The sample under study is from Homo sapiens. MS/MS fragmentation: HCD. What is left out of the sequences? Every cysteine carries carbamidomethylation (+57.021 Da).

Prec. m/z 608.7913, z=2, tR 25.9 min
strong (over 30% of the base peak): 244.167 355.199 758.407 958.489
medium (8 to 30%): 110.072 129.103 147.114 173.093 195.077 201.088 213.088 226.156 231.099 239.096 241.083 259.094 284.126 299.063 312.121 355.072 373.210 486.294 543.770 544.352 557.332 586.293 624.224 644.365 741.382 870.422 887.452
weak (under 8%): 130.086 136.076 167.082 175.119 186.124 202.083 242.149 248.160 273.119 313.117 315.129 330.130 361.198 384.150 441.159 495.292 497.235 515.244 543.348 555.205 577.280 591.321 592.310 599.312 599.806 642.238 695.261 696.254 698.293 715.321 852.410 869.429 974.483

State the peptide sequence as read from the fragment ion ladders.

Precursor m/z = 608.7913, charge = 2+, neutral mass = 1215.568 Da.

Here is the y series, read from the C-terminus and starting from water plus a proton (19.018):
y1 147.114: +128.096 = K
y2 244.167: +97.053 = P
y3 373.210: +129.043 = E
y4 486.294: +113.084 = L/I
y5 557.332: +71.038 = A
y6 644.365: +87.033 = S
y7 758.407: +114.042 = N
y8 887.452: +129.045 = E
y9 958.489: +71.037 = A
Step from the final y ion to the whole peptide (MH+): 258.09 = tentatively E + E

b ions read from the N-terminal end; the starting point is a proton (1.007):
b2 259.094: +258.087 = tentatively E + E
b3 330.130: +71.036 = A

Reading, N- to C-terminus: [258.087 Da]AENSALEPK (unresolved stretches are given as masses). Leu and Ile weigh the same, so both are written L.

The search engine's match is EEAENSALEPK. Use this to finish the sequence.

258.087 Da is EE, whose residues add up to 258.085.
Its calculated mass is 1215.562 Da, and the precursor gives 1215.568.

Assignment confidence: 99%
Fragment ions:
y1 +K	147.11
y2 +P	244.17
y3 +E	373.21
y4 +L	486.29
y5 +A	557.33
y6 +S	644.37
y7 +N	758.41
y8 +E	887.45
y9 +A	958.49
b2 +EE	259.09
b3 +A	330.13
y1-18	129.10
y1-17	130.09
y2-18	226.16
y3-18	355.20
y7-17	741.38
y8-17	870.42
b2-18	241.08
b3-18	312.12
b4-18	441.16
b5-18	555.21
b6-18	642.24
a2	231.10
int. EA-28	173.09
int. EA	201.09
int. NS	202.08
int. NSA	273.12
int. AEN	315.13